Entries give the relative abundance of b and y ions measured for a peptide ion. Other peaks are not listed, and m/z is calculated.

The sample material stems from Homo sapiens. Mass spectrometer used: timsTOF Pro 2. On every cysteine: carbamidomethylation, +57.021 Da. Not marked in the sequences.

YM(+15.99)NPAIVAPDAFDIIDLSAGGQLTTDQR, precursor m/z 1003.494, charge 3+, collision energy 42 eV
706.323|510(b6) 861.442|265(y7) 876.428|1000(b8) 918.464|204(y8) 1046.522|408(y10)

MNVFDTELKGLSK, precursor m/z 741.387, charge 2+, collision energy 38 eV
234.145|541(y2) 246.091|1000(b2) 345.159|664(b3) 404.250|353(y4) 492.228|271(b4)
532.345|639(y5) 607.254|475(b5) 645.429|574(y6) 774.472|467(y7) 837.345|221(b7)
875.520|328(y8) 990.547|295(y9) 1135.545|188(b10) 1137.615|631(y10) 1236.683|533(y11)
1248.629|459(b11) 1350.726|205(y12)

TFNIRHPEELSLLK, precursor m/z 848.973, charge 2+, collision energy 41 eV
373.281|475(y3) 573.397|169(y5) 632.352|356(b5) 769.410|508(b6) 866.463|186(b7)
928.535|186(y8) 1237.632|169(b10) 1437.749|1000(b12)

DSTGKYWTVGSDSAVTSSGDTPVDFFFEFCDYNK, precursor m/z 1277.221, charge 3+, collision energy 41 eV
261.156|629(y2) 424.219|392(y3) 489.230|289(b5) 539.246|505(y4) 652.294|278(b6)
699.277|649(y5) 728.323|814(b14^2) 828.381|351(b16^2) 838.373|113(b7) 846.345|536(y6)
864.374|577(y13^2) 914.898|113(y14^2) 915.413|227(b18^2) 972.411|660(y15^2) 975.388|526(y7)
1000.922|381(y16^2) 1001.437|536(b20^2) 1038.489|268(b9) 1044.438|711(y17^2) 1051.961|1000(b21^2)
1087.954|443(y18^2) 1095.510|412(b10) 1100.487|217(b22^2) 1122.456|237(y8) 1138.478|526(y19^2)
1150.022|371(b23^2) 1182.543|402(b11) 1188.012|691(y20^2) 1207.535|454(b24^2) 1269.525|217(y9)
1281.069|237(b25^2) 1354.604|516(b26^2) 1368.076|247(y24^2) 1384.602|423(b13) 1396.587|814(y25^2)
1416.593|412(y10) 1428.138|134(b27^2) 1455.639|330(b14) 1492.659|608(b28^2) 1496.645|454(y27^2)
1531.620|516(y11) 1554.707|454(b15) 1566.193|113(b29^2) 1646.209|423(b30^2) 1655.755|660(b16)

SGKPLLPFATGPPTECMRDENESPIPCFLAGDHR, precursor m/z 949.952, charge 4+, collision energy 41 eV
273.156|168(b3) 312.178|67(y2) 347.218|154(b7^2) 456.271|275(b9^2) 484.226|335(y4)
535.306|443(b11^2) 536.753|1000(y9^2) 555.263|315(y5) 583.832|383(b12^2) 596.377|282(b6)
641.822|161(y11^2) 668.347|154(y6) 685.338|456(y12^2) 747.404|383(b15^2) 815.416|409(y7)
840.498|134(b8) 871.402|409(y15^2) 892.939|74(b17^2) 970.990|463(b18^2) 975.447|181(y8)
1028.503|389(b19^2) 1069.604|74(b11) 1072.486|463(y18^2) 1072.499|591(y9) 1093.024|67(b20^2)
1214.567|215(b22^2) 1258.083|456(b23^2) 1282.636|114(y11) 1363.152|409(b25^2) 1364.599|349(y23^2)
1443.634|161(y25^2) 1498.711|275(y13) 1565.228|255(b28^2) 1601.213|228(y28^2)

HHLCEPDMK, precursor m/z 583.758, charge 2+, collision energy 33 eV
275.125|1000(b2) 278.153|457(y2) 490.233|778(y4) 677.282|123(b5) 779.306|654(y6)
892.390|136(y7) 1029.449|123(y8)